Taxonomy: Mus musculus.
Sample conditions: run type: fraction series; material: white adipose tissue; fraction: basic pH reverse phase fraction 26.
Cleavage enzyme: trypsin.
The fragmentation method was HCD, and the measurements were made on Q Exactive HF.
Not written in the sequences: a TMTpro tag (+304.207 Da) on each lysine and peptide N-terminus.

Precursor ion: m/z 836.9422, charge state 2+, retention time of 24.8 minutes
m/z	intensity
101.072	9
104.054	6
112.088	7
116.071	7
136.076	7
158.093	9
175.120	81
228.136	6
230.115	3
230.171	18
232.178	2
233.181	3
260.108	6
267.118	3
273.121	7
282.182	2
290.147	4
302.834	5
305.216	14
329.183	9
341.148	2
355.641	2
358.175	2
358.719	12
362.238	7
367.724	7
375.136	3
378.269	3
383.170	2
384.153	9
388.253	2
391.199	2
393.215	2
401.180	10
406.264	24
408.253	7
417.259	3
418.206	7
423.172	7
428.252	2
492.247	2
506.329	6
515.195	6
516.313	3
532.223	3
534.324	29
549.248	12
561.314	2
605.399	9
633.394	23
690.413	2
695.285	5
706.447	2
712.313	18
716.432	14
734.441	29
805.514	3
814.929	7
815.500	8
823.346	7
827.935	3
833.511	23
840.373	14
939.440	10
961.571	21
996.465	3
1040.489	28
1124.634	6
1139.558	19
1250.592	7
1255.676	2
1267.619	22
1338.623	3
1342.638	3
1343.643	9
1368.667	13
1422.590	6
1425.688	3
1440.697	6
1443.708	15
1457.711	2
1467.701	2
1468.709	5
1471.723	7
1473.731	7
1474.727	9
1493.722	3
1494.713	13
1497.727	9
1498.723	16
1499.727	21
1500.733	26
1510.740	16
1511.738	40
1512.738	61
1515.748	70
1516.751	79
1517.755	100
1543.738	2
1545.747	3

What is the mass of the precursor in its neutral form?
Neutral mass = 2 × (m/z − 1.00728) = 1671.870 Da.

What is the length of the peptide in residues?
Length: 11 residues.

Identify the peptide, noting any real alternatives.
TQVTVQYMQDR - secure

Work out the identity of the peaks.
imm(Q) 101.072, imm(M) 104.054, imm(R-NH3) 112.088, imm(Y) 136.076, y_1-NH3 158.093, y_1 175.120, y_2-NH3 273.121, y_2 290.147, tag ion 305.216, internal QVT 329.183, internal MQD 375.136, a_1 378.269, internal VQY 391.199, y_3-NH3 401.180, b_1 406.264, y_3 418.206, internal QYM 423.172, internal QVTV 428.252, internal TVQY 492.247, a_2 506.329, b_2-H2O 516.313, y_4-NH3 532.223, b_2 534.324, y_4 549.248, a_3 605.399, b_3 633.394, y_5-NH3 695.285, a_4 706.447, y_5 712.313, b_4-H2O 716.432, b_4 734.441, a_5 805.514, b_5-H2O 815.500, y_6-NH3 823.346, prec-H2O++ 827.935, b_5 833.511, y_6 840.373, y_7 939.440, b_6 961.571, y_8 1040.489, b_7 1124.634, y_9 1139.558, y_10-NH3 1250.592, b_8 1255.676, y_10 1267.619

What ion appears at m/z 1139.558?
It is y_9 at m/z 1139.558: the last 9 residues (VTVQYMQDR), charge 1+.

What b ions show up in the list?
b1, b2, b3, b4, b5, b6, b7 and b8.

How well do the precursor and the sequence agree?
Against the calculated m/z of 836.9360, the error is +7.4 ppm.